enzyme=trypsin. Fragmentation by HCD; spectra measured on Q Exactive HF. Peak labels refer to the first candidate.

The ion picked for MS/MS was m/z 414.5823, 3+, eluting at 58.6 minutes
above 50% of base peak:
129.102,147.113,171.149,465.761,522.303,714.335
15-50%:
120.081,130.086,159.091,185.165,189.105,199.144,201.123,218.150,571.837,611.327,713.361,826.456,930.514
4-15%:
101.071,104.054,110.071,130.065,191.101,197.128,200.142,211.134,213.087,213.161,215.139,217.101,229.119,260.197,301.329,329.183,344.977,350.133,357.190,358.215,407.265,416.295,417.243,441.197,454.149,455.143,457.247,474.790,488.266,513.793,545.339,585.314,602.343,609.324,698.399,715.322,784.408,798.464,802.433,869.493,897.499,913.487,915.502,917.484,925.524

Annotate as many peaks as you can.
147.113 is y1 +K; 218.150 is y2 +A; 930.514 is y8; 465.761 is y8^2; 522.303 is y9^2 +I; 571.837 is y10^2 +V; 199.144 is b2 +VV; 129.102 is y1-H2O; 130.086 is y1-NH3; 201.123 is y2-NH3; 329.183 is y3-NH3; 913.487 is y8-NH3; 457.247 is y8-NH3^2; 513.793 is y9-NH3^2; 171.149 is a2; 185.165 is internal VI-CO; 213.161 is internal VI; 585.314 is internal PRSPF; 101.071 is Q immonium; 120.081 is F immonium

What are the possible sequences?
VVIPRSPFQAK, probability 0.99

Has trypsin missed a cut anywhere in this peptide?
Missed cleavage count: 1; located after R5.

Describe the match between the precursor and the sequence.
Against the calculated m/z of 414.5837, the error is -3.3 ppm.

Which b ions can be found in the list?
b2.